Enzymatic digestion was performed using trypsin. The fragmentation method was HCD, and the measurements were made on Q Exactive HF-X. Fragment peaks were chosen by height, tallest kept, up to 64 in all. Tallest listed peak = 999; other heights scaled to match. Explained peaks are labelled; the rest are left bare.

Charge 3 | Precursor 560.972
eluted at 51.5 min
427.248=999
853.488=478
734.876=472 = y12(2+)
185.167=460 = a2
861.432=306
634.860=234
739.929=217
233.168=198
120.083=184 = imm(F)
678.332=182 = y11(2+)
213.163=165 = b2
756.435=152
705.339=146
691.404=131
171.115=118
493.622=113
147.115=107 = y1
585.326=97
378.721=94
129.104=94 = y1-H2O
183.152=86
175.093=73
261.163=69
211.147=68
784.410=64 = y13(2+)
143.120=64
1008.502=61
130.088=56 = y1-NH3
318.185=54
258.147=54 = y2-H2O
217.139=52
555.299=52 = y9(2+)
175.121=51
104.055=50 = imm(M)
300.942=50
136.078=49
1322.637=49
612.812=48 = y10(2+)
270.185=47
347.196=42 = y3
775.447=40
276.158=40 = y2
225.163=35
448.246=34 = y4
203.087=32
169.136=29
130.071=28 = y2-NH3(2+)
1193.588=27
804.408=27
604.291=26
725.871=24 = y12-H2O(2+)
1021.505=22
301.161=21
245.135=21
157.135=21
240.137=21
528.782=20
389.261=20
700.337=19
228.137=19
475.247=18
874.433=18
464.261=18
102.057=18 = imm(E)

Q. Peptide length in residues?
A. The peptide has 14 residues.

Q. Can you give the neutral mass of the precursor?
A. Computed: 1679.894 Da. Method: (m/z − 1.00728) × 3.

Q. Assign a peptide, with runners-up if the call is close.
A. LVIMDRPNFFTAEK
Match probability: 0.99
Runners-up: -

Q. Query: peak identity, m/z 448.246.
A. The peak at m/z 448.246 is y4: the last 4 residues (TAEK), charge 1+.